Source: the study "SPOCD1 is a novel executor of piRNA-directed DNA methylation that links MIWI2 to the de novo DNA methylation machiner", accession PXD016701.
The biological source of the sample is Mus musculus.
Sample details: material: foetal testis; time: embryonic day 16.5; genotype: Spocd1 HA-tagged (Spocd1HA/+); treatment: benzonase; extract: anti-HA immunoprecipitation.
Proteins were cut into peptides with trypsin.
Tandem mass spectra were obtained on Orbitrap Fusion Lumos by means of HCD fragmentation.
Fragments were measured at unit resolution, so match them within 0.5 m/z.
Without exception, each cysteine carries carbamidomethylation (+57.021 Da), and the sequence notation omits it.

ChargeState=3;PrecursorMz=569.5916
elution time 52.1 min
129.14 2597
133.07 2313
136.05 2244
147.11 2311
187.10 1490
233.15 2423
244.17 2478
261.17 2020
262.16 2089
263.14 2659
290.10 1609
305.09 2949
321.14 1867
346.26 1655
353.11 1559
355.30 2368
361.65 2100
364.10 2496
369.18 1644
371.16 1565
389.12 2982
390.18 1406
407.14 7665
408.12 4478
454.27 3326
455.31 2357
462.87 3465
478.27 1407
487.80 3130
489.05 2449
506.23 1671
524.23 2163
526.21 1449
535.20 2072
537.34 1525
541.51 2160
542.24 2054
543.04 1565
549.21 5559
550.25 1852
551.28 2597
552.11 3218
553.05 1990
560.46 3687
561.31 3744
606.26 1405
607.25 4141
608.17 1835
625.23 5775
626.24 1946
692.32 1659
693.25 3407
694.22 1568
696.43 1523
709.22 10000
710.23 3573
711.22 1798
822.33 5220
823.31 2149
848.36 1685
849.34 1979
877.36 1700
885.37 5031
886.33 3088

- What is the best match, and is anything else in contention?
  VHTGETPYLCGQCGK (confident)

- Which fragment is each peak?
  * 136.05 = Imm-Y
* 147.11 = y1
* 187.10 = y2-NH3
* 355.30 = y6²⁺
* 361.65 = b7²⁺
* 364.10 = y3
* 506.23 = b5-H2O
* 524.23 = b5
* 542.24 = y9²⁺
* 549.21 = y5
* 550.25 = y5 M+1
* 607.25 = b6-H2O
* 608.17 = b6-H2O M+1
* 625.23 = b6
* 626.24 = b6 M+1
* 709.22 = y6
* 710.23 = y6 M+1
* 822.33 = y7
* 823.31 = y7 M+1
* 885.37 = b8
* 886.33 = b8 M+1